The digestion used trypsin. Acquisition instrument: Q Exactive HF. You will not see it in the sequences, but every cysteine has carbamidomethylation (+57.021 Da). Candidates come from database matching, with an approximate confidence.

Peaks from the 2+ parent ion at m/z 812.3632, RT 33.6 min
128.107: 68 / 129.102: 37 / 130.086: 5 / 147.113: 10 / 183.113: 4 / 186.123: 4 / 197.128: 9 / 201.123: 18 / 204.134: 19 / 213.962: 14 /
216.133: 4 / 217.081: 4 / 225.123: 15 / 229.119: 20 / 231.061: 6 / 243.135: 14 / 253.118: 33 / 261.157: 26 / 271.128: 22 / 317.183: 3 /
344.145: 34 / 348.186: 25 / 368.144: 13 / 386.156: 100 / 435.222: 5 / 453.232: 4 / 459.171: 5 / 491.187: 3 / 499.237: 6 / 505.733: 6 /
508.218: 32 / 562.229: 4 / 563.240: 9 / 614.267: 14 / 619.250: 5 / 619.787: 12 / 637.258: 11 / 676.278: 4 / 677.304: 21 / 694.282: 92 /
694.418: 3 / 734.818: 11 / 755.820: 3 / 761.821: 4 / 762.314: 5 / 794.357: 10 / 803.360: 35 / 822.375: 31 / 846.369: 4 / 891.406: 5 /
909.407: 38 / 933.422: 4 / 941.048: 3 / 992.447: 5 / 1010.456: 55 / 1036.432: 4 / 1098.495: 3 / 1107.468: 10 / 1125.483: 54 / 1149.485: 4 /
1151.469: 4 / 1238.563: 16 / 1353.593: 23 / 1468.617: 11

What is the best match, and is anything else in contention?
[Acetyl]-LDDLDTSKGECSGGK 0.85

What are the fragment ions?
ion	m/z
a1	128.107
y1-18	129.102
y1-17	130.086
y1	147.113
y2-18	186.123
internal DL-28	201.123
y2	204.134
internal SK	216.133
internal DT	217.081
internal DL	229.119
internal DD	231.061
a2	243.135
b2-18	253.118
y3	261.157
b2	271.128
internal TSK	317.183
internal DDL	344.145
y4	348.186
b3-18	368.144
b3	386.156
internal DDLD	459.171
y5-17	491.187
b4	499.237
y10^2	505.733
y5	508.218
y11^2	563.240
b5	614.267
y6-18	619.250
y12^2	619.787
y6	637.258
y7-18	676.278
y13^2	677.304
y7	694.282
y14^2	734.818
prec-18^2	803.360
y8	822.375
y9-18	891.406
y9	909.407
y10-18	992.447
y10	1010.456
b10-18	1098.495
y11-18	1107.468
y11	1125.483
y12	1238.563
y13	1353.593
y14	1468.617

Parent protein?
Superoxide dismutase copper/zinc binding domain-containing protein (DPMN_117744, A0A9D4JL19), residues 63 to 77.

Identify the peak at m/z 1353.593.
The peak at m/z 1353.593 is the ion y13, which here means the last 13 residues (DLDTSKGECSGGK), charge 1+.

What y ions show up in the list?
y1, y2, y3, y4, y5, y6, y7, y8, y9, y10, y11, y12, y13 and y14.

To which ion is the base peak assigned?
The peak at m/z 386.156 is the ion b3, which here means the first 3 residues (LDD), charge 1+.